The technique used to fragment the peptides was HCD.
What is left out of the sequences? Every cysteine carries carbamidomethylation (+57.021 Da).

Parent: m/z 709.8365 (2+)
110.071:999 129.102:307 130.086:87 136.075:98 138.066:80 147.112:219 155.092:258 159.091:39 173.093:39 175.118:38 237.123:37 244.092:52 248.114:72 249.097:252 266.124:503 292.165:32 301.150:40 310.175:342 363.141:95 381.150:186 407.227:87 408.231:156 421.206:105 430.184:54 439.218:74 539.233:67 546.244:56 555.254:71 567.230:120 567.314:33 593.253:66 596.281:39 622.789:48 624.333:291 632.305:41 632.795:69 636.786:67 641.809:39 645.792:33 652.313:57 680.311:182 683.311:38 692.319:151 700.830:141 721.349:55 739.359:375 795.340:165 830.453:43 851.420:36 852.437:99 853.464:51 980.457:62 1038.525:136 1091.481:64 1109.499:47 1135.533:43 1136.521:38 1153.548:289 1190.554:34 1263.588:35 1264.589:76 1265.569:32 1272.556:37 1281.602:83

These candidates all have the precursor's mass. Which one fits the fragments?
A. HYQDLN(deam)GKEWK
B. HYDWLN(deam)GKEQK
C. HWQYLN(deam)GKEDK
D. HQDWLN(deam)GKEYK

Select D (HQDWLN(deam)GKEYK). b and y ions that find a matching peak: 4 for A, 4 for B, 4 for C and 20 for D.

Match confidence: confident
Fragment ions: 110.071 -> Imm-H | 129.102 -> y1-H2O | 130.086 -> y1-NH3 | 136.075 -> Imm-Y | 147.112 -> y1 | 159.091 -> Imm-W | 244.092 -> internal QD | 248.114 -> b2-H2O | 249.097 -> b2-NH3 | 266.124 -> b2 | 292.165 -> y2-H2O | 301.150 -> internal N(deam)GK | 310.175 -> y2 | 363.141 -> b3-H2O | 381.150 -> b3 | 421.206 -> y3-H2O | 439.218 -> y3 | 539.233 -> a4 | 546.244 -> b9-H2O(2+) | 555.254 -> b9(2+) | 567.230 -> b4 | 567.314 -> y4 | 624.333 -> y5 | 632.305 -> y10-H2O(2+) | 632.795 -> y10-NH3(2+) | 636.786 -> b10(2+) | 680.311 -> b5 | 700.830 -> p-H2O(2+) | 721.349 -> y6-H2O | 739.359 -> y6 | 795.340 -> b6 | 852.437 -> y7 | 980.457 -> b8 | 1038.525 -> y8 | 1091.481 -> b9-H2O | 1109.499 -> b9 | 1135.533 -> y9-H2O | 1136.521 -> y9-NH3 | 1153.548 -> y9 | 1263.588 -> y10-H2O | 1264.589 -> y10-NH3 | 1272.556 -> b10 | 1281.602 -> y10